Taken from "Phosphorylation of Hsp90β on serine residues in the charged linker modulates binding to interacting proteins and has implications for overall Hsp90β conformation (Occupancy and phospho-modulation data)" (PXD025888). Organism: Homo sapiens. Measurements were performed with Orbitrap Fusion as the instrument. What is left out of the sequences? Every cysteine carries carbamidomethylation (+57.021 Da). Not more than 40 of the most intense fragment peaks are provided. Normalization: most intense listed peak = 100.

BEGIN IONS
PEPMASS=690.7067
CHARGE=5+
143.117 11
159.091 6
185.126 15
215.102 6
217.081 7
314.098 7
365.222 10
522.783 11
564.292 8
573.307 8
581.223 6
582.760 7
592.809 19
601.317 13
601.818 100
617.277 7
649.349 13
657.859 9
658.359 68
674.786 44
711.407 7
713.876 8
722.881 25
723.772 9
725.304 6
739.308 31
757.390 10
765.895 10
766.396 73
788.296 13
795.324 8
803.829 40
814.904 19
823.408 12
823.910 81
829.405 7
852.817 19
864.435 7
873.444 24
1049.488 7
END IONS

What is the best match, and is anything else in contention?
AVQQHQHGYDS(ph)DEEVDSELGTWEHQLR(+10)R(+10) - almost certain

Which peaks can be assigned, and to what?
y1 = 185.126, y5 2+ = 365.222, y7 2+ = 522.783, y8 2+ = 573.307, y9 2+ = 601.818, y10 2+ = 658.359, y11 2+ = 722.881, y12 2+ = 766.396, y13 2+ = 823.910, y14 2+ = 873.444, b5 = 564.292, b7 = 829.405, b9 = 1049.488, b10 2+ = 582.760, b12 2+ = 723.772, b13 2+ = 788.296, b14 2+ = 852.817, y9-H2O 2+ = 592.809, y10-H2O 2+ = 649.349, y11-H2O 2+ = 713.876, y12-H2O 2+ = 757.390, y13-H2O 2+ = 814.904, y14-H2O 2+ = 864.435, b11-H3PO4 2+ = 617.277, b12-H3PO4 2+ = 674.786, b13-H3PO4 2+ = 739.308, b14-H3PO4 2+ = 803.829, a2 = 143.117, internal VD = 215.102, internal SE = 217.081, Imm-W = 159.091

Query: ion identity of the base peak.
m/z 601.818 corresponds to y9 2+, i.e. the last 9 residues (GTWEHQLRR), charge 2+.

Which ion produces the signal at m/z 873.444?
The ion observed at m/z 873.444 is y14 2+. It represents the last 14 residues (VDSELGTWEHQLRR), charge 2+.